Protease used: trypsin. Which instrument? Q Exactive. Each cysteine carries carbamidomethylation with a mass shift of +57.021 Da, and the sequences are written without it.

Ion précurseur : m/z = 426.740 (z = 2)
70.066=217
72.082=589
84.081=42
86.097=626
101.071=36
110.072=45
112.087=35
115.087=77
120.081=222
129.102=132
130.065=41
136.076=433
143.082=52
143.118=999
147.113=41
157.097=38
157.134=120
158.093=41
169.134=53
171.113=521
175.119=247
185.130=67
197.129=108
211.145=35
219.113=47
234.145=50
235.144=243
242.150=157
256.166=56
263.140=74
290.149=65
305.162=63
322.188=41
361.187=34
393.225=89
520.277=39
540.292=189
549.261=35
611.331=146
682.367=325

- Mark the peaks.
  143.118 is a2 | 72.082 is imm. V | 171.113 is b2 | 682.367 is y6 | 175.119 is y1 | 120.081 is imm. F | 540.292 is y4 | 242.150 is b3 | 611.331 is y5 | 393.225 is y3 | 115.087 is AA-28 internal | 290.149 is AAF internal | 305.162 is y2-17 | 143.082 is AA internal | 219.113 is AF internal | 158.093 is y1-17 | 322.188 is y2 | 112.087 is imm. R-17 | 361.187 is AAFA internal

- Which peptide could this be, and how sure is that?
  AVAAFAFR (99%)

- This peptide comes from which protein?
  Adenine DNA glycosylase (mutY, Q0RBN1), residues 163 to 170.

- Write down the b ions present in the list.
  b2 and b3.

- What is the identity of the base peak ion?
  The peak at m/z 143.118 is assigned to a2, which represents the first 2 residues (AV), charge 1+, minus CO.

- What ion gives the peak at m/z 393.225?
  What appears at m/z 393.225 is y3, namely the last 3 residues (AFR), charge 1+.